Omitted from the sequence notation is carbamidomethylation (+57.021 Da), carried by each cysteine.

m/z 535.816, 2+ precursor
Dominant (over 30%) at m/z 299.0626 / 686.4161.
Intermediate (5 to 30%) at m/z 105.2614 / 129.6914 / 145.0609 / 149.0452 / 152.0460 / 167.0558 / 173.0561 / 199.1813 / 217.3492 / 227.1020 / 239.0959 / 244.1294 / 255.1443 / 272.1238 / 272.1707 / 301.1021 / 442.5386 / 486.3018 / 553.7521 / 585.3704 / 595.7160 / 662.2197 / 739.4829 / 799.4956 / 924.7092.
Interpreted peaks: [(145.0609, "a2+"), (173.0561, "b2+"), (244.1294, "a3+"), (255.1443, "y2-NH3+"), (272.1238, "b3+"), (272.1707, "y2+"), (486.3018, "y4+"), (585.3704, "y5+"), (686.4161, "y6+"), (799.4956, "y7+")]
Leading candidate: N[+0.9840]GVLTVTIPR (0.98)
Elemental formula: C47H83N13O15
Intensity explained: 52%
Stretches of unproven order: N1-G2, T7-I8, P9-R10

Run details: The sample: material: cell pellet. Peptides were produced with trypsin as the protease. The measurements were made on Q Exactive.